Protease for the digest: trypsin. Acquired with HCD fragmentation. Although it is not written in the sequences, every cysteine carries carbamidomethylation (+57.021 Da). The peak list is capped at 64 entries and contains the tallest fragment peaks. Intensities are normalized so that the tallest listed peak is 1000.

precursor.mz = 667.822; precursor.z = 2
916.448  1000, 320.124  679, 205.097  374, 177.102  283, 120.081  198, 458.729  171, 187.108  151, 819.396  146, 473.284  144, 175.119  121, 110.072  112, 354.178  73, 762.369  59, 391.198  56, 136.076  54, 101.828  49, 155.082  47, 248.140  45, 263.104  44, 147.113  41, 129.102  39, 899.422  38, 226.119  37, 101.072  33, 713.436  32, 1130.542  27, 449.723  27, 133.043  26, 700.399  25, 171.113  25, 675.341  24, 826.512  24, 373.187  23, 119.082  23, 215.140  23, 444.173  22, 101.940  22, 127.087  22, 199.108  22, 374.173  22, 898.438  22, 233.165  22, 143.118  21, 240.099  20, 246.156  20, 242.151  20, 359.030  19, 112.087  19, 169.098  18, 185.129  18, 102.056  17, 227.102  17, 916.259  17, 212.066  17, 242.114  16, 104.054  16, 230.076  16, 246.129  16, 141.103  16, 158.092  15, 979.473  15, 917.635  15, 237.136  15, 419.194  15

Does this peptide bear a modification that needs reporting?
No reportable modification.

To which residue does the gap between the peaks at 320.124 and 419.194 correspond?
The difference is 99.070, which corresponds to valine (V), residue mass 99.068.

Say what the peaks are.
- y1 +R, 175.119
- y2 +A, 246.156
- y4 +NL, 473.284
- y6 +SD, 675.341
- y7 +S, 762.369
- y8 +G, 819.396
- y9 +P, 916.448
- y9^2, 458.729
- y11 +DV, 1130.542
- b2 +GF, 205.097
- b3 +D, 320.124
- b4 +V, 419.194
- y1-NH3, 158.092
- y9-H2O, 898.438
- y9-NH3, 899.422
- y9-H2O^2, 449.723
- a2, 177.102
- a4, 391.198
- internal-PG-CO, 127.087
- internal-PG, 155.082
- internal-LA, 185.129
- internal-DN, 230.076
- internal-PGS, 242.114
- internal-FD, 263.104
- internal-PGSSD, 444.173
- immonium R-NH3, 112.087
- immonium F, 120.081

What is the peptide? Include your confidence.
GFDVPGSSDNLAR - high

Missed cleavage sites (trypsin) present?
No, none.

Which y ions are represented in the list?
y1, y2, y4, y6, y7, y8, y9 and y11.

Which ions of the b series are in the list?
b2, b3 and b4.

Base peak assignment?
Assignment for m/z 916.448: y9, i.e. the last 9 residues (PGSSDNLAR), charge 1+.